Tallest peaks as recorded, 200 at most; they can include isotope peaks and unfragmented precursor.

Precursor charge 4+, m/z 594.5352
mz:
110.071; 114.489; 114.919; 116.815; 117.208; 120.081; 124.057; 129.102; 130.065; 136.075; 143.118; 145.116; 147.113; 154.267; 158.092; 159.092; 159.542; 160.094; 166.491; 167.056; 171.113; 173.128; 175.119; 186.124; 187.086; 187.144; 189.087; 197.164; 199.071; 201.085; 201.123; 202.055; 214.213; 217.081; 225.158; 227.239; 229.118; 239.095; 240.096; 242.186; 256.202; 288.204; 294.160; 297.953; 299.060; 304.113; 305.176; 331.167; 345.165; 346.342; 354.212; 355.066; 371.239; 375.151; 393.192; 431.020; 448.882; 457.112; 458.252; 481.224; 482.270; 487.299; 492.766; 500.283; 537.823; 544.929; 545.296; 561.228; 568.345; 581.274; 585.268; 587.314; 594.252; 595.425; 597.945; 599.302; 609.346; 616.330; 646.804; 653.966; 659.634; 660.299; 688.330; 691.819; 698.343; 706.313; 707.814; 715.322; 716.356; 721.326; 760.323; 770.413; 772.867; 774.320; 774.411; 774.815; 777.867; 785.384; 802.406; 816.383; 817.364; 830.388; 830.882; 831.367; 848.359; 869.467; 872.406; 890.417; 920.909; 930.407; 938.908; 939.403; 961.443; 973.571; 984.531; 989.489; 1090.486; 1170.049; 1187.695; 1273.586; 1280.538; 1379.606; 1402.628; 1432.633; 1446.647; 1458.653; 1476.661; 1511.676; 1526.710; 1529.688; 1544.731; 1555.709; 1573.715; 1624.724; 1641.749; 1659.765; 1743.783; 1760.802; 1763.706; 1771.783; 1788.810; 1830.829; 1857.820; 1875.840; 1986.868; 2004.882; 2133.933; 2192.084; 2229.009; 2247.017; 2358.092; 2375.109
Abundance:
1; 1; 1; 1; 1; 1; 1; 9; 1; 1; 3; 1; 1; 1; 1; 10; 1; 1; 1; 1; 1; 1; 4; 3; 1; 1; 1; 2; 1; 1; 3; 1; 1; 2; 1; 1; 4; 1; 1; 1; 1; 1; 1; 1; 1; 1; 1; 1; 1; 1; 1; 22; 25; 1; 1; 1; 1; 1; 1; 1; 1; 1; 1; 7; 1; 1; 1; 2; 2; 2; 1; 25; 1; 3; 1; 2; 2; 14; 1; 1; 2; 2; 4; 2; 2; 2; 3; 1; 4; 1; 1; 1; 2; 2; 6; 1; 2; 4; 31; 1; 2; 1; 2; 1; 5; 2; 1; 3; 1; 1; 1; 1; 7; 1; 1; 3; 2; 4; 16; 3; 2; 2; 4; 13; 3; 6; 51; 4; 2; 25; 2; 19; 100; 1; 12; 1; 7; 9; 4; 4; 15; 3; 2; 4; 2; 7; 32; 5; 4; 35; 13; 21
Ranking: no peptide assigned
Precursor neutral mass: 2374.112 Da

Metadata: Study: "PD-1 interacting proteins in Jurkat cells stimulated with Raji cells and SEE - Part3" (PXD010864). The biological material was derived from Homo sapiens. Affinity purification-mass spectrometry of Twin-Strep-tagged PD-1 expressed in Jurkat T cells to define the PD-1 interactome after contact with Raji B cells, with or without PD-L1 and the superantigen SEE. Cells were lysed before or 2 and 5 min after contact, with untagged PD-1 Jurkat cells as specificity controls, in three biological replicates. The runs here are peak lists from data-dependent runs used for spectral library building. Conditions of this sample: strain: Jurkat T cells with Raji B cells; material: cell lysate; extract: Strep-Tactin affinity purification of PD-1 complexes. Peptides were generated by digestion with trypsin. Data were collected on Orbitrap Fusion Lumos. Fragment peaks have been charge-reduced to 1+ wherever their charge could be determined.